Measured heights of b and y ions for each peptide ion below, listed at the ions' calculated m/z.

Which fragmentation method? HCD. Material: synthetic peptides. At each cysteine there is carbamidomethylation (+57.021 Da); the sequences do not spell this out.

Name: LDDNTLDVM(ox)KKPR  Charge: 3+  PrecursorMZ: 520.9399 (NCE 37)
175.1190 21 y1
229.1183 47 b2
264.6844 2 y4^2
272.1717 100 y2
338.2021 12 y5^2
344.1452 11 b3
387.7364 23 y6^2
400.2667 50 y3
445.2498 24 y7^2
458.1881 1 b4
501.7919 28 y8^2
528.3616 47 y4
552.3157 22 y9^2
559.2358 9 b5
609.3372 17 y10^2
666.8506 21 y11^2
672.3199 3 b6
675.3970 27 y5
724.3641 29 y12^2
774.4655 27 y6
889.4924 48 y7
1002.5765 19 y8
1103.6241 5 y9

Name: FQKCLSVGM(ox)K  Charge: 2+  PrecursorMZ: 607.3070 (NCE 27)
147.1128 9 y1
276.1343 91 b2
351.1697 27 y3
450.2381 9 y4
469.7435 64 y8^2
533.7728 27 y9^2
537.2701 27 y5
564.2599 18 b4
650.3542 18 y6
810.3848 73 y7
938.4798 100 y8

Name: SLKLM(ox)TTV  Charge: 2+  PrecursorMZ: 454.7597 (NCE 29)
118.0863 93 y1
201.1234 100 b2
219.1339 67 y2
295.1725 18 b5^2
320.1816 11 y3
345.6964 13 b6^2
442.3024 53 b4
589.3378 71 b5
690.3855 74 b6
708.3961 99 y6
791.4332 36 b7

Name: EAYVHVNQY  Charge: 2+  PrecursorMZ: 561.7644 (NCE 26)
182.0812 100 y1
201.0870 32 b2
310.1397 20 y2
364.1503 11 b3
424.1827 9 y3
461.7245 3 y7^2
463.2187 6 b4
471.2274 11 b8^2
523.2511 2 y4
600.2776 15 b5
660.3100 25 y5
699.3461 20 b6
759.3784 23 y6
813.3890 47 b7
922.4418 57 y7
941.4476 48 b8
993.4789 9 y8

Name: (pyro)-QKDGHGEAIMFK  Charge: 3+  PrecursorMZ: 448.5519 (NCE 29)
147.1128 90 y1
240.1343 41 b2
269.6565 4 y4^2
275.1244 57 b5^2
294.1812 65 y2
303.6352 20 b6^2
355.1612 17 b3
368.1565 30 b7^2
403.6750 38 b8^2
412.1827 4 b4
425.2217 38 y3
460.2170 40 b9^2
466.7366 20 y8^2
495.2473 49 y9^2
525.7373 10 b10^2
538.3058 16 y4
549.2416 11 b5
552.7607 100 y10^2
599.2715 4 b11^2
606.2631 6 b6
609.3429 31 y5
616.8082 9 y11^2
735.3057 6 b7
738.3855 11 y6
795.4069 46 y7
806.3428 29 b8
919.4268 42 b9
1050.4673 21 b10

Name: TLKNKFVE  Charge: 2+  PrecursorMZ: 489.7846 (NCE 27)
148.0604 30 y1
215.1390 39 b2
247.1288 27 y2
343.2340 4 b3
366.7238 10 b6^2
382.7187 51 y6^2
394.1973 4 y3
416.2580 57 b7^2
439.2607 26 y7^2
457.2769 3 b4
522.2922 6 y4
585.3719 12 b5
636.3351 31 y5
732.4403 21 b6
764.4301 100 y6
831.5087 18 b7
877.5142 5 y7

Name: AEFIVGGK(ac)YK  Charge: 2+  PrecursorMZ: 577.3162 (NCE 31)
147.1128 2 y1
201.0870 49 b2
310.1761 9 y2
347.2001 2 y6^2
348.1554 52 b3
461.2395 10 b4
480.2816 4 y3
537.3031 11 y4
560.3079 1 b5
594.3246 76 y5
693.3930 100 y6
806.4771 29 y7
953.5455 23 y8

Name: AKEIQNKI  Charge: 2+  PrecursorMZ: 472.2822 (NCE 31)
132.1019 22 y1
200.1394 62 b2
260.1969 26 y2
329.1819 34 b3
374.2398 43 y3
436.7636 35 y7^2
442.2660 19 b4
502.2984 22 y4
570.3246 13 b5
615.3824 39 y5
744.4250 100 y6
812.4625 10 b7

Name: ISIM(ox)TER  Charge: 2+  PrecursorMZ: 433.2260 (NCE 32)
175.1190 19 y1
201.1234 27 b2
304.1616 5 y2
333.1680 11 y5^2
376.6840 4 y6^2
405.2092 32 y3
552.2446 60 y4
665.3287 39 y5
752.3607 100 y6

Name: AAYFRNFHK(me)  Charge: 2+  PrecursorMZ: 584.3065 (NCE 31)
143.0815 8 b2
161.1284 89 y1
298.1874 23 y2
306.1448 8 b3
431.7378 5 y6^2
513.2694 39 y7^2
548.7880 18 y8^2
609.3143 8 b5
723.3573 17 b6
862.4683 17 y6
870.4257 46 b7
1007.4846 100 b8

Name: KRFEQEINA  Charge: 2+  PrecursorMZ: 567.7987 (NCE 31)
204.0979 43 y2
281.1608 2 b4^2
285.2033 5 b2
317.1819 4 y3
345.1901 5 b5^2
409.7114 47 b6^2
432.2718 2 b3
466.2534 32 b7^2
523.2749 23 b8^2
561.3143 11 b4
689.3729 17 b5
818.4155 100 b6
931.4996 58 b7
1006.4952 2 y8
1045.5425 2 b8

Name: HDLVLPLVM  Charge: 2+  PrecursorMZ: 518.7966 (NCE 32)
150.0583 26 y1
249.1267 19 y2
253.0931 10 b2
338.1949 9 b6^2
366.1772 12 b3
465.2456 38 b4
578.3297 100 b5
675.3824 15 b6
788.4665 47 b7

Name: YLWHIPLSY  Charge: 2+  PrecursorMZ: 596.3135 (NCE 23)
182.0812 69 y1
269.1132 100 y2
277.1547 16 b2
405.7185 7 b6^2
479.2500 28 y4
505.7766 25 b8^2
600.2929 10 b4
713.3770 62 b5
915.4723 28 y7
923.5138 57 b7
1010.5458 34 b8

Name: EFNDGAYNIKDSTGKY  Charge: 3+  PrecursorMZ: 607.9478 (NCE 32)
182.0812 100 y1
277.1183 27 b2
310.1761 33 y2
367.1976 29 y3
399.7032 21 y7^2
456.2453 13 y8^2
468.2453 19 y4
513.2667 45 y9^2
555.2773 32 y5
594.7984 79 y10^2
630.3170 28 y11^2
658.8277 86 y12^2
670.3043 45 y6
716.3412 52 y13^2
756.8337 2 b14^2
773.3626 40 y14^2
798.3992 53 y7
846.8969 3 y15^2
911.4833 20 y8
1025.5262 26 y9
1188.5895 16 y10
1259.6266 3 y11
1316.6481 4 y12